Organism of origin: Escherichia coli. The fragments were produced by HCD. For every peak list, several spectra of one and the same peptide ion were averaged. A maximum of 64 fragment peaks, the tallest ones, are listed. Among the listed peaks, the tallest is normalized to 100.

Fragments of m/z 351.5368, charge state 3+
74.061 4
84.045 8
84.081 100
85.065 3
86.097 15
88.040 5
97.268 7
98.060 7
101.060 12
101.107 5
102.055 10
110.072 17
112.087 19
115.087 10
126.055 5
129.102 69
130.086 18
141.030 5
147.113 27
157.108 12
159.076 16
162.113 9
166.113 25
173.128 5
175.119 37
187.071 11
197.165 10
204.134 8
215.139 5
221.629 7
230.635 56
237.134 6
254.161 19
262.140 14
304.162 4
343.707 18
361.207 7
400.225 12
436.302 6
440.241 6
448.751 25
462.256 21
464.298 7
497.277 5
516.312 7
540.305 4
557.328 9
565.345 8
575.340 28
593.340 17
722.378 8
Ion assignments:
175.119 y1 +R
166.113 y2²⁺ +R
230.635 y3²⁺ +E
400.225 y6²⁺ +PLE
448.751 y7²⁺ +P
254.161 b2 +RP
464.298 b4 +PL
593.340 b5 +E
722.378 b6 +E
157.108 y1-H2O
221.629 y3-H2O²⁺
440.241 y7-NH3²⁺
237.134 b2-NH3
436.302 a4
565.345 a5
84.045 immonium E-H2O
86.097 immonium L/I
102.055 immonium E
112.087 immonium R-NH3
Top hit: RPPLEERR (almost certain, 99%)
Modifications: none
Source protein: Periplasmic chaperone Spy (spy, P77754)
Taxon: Escherichia coli